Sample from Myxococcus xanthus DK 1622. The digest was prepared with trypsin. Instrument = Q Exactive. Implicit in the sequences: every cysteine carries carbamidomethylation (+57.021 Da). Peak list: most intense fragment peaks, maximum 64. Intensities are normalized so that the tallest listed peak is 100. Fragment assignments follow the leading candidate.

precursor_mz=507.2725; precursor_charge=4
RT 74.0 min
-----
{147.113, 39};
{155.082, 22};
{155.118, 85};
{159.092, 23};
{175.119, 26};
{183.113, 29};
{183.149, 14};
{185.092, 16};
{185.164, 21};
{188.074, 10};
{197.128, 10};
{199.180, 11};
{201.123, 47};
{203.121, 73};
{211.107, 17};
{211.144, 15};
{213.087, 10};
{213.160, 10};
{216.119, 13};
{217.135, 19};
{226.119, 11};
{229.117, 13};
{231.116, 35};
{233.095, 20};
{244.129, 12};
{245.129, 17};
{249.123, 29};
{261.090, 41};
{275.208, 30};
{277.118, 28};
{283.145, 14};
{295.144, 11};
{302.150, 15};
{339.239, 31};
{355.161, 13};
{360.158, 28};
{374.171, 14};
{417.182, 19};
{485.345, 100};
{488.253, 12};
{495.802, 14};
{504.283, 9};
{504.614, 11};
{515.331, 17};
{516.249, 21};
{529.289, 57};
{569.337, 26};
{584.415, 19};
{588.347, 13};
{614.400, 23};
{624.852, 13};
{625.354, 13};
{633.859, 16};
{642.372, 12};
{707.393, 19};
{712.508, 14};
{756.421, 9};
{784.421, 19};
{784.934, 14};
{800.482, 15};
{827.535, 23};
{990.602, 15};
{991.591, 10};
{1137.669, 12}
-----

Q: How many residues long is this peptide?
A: 17 residues in total.

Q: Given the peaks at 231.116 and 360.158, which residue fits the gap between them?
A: It works out to 129.042, which fits glutamate (E) (residue mass 129.043).

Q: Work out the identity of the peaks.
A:
- y1, 147.11
- y2, 275.21
- y4, 485.35
- y5, 584.42
- y6, 712.51
- y7, 827.54
- y8, 990.60
- y8++, 495.80
- y9, 1137.67
- y9++, 569.34
- y10++, 633.86
- y11++, 707.39
- y12+++, 504.28
- b2, 231.12
- b3, 360.16
- b5, 516.25
- y10-H2O++, 624.85
- a2, 203.12
- a5, 488.25
- int GPF, 302.15
- int PLK, 339.24
- int PFE, 374.17
- int MEVG, 417.18
- y12+++ iso1, 504.61
- y10-H2O++ iso1, 625.35

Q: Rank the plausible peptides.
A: VMEVGPFEFYDKVPLKK
Assignment confidence: 0.99

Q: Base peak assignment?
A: m/z 485.345 = y4; the last 4 residues (PLKK), charge 1+.

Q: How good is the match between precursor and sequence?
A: With a calculated m/z of 507.2734, the error comes to -1.8 ppm.